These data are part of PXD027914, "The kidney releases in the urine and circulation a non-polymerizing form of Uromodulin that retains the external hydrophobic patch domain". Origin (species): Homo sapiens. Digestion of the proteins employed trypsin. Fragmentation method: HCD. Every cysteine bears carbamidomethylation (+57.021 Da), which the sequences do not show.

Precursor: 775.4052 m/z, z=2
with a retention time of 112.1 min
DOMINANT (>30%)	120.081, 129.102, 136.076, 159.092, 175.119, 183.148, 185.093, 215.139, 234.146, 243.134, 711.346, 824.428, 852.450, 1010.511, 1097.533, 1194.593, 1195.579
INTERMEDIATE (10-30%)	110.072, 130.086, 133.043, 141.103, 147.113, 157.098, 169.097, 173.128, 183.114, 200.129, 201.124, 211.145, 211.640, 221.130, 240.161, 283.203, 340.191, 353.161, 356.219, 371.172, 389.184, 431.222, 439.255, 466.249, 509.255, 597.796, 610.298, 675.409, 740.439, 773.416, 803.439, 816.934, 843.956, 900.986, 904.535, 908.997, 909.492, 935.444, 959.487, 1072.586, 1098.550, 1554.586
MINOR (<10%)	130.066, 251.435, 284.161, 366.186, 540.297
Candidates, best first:
* LELPSWLTTGNYR, 99%
Precursor mass error: +1.4 ppm; Matched intensity: 53%; Bonds covered: 9 of 12; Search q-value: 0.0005; Organism: Homo sapiens; Neutral mass: 1548.796 Da; Specificity: one end was not made by the enzyme; Order not fixed by the main ion series: L1-E2, G10-Y12
Fragment matches: Y immonium at 136.076, int PS-CO at 157.098, W immonium at 159.092, y1 at 175.119, int LP-CO at 183.148, int PS at 185.093, int LP at 211.145, a2 at 215.139, b2 at 243.134, int PSW-H2O at 353.161, b3 at 356.219, int PSW at 371.172, y4 at 509.255, b5 at 540.297, y10^2 at 597.796, y5 at 610.298, y6 at 711.346, y7 at 824.428, y8 at 1010.511, y9 at 1097.533, y10 at 1194.593, b11-NH3 at 1195.579